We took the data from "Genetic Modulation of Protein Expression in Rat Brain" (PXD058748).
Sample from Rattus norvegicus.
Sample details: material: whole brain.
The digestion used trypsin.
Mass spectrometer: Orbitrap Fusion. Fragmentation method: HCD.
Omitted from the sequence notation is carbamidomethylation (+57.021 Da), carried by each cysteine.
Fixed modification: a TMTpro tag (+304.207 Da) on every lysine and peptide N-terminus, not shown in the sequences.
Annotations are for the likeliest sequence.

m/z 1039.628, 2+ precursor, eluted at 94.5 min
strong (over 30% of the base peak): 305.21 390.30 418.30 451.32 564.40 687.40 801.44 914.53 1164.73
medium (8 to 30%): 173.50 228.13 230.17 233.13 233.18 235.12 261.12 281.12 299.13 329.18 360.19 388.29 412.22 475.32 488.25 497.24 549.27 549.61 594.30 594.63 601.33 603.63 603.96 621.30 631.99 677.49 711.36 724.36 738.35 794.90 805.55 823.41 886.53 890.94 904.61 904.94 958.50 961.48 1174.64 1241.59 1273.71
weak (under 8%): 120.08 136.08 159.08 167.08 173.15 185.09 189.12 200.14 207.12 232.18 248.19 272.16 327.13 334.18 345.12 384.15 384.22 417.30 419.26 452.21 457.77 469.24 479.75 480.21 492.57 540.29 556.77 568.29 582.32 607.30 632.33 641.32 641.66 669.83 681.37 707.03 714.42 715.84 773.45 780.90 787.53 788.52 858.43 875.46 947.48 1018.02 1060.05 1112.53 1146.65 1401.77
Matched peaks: 451.32 y1 +K; 564.40 y2 +L; 677.49 y3 +I; 805.55 y4 +Q; 904.61 y5 +V; 1164.73 y7 +PY; 418.30 b1 +I; 475.32 b2 +G; 687.40 b4 +PD; 801.44 b5 +N; 914.53 b6 +L; 1174.64 b8 +PY; 1273.71 b9 +V; 1401.77 b10 +Q; 787.53 y4-H2O; 788.52 y4-NH3; 390.30 a1; 773.45 a5; 886.53 a6; 1146.65 a8; 200.14 int. NL-CO; 228.13 int. NL; 233.13 int. PY-CO; 261.12 int. PY; 327.13 int. PDN; 360.19 int. PYV; 384.15 int. GPDN; 488.25 int. NLPY; 601.33 int. PYVQI; 714.42 int. PYVQIL; 136.08 imm(Y); 305.21 cleaved tag
What it could be:
1) IGPDNLPYVQILK, very strong, 99%
PTMs: only the fixed ones
Calculated mass: 2077.2433 Da
Backbone bonds with an ion: 10 of 12
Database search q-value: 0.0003
Order not fixed by the main ion series: P3-D4, P7-Y8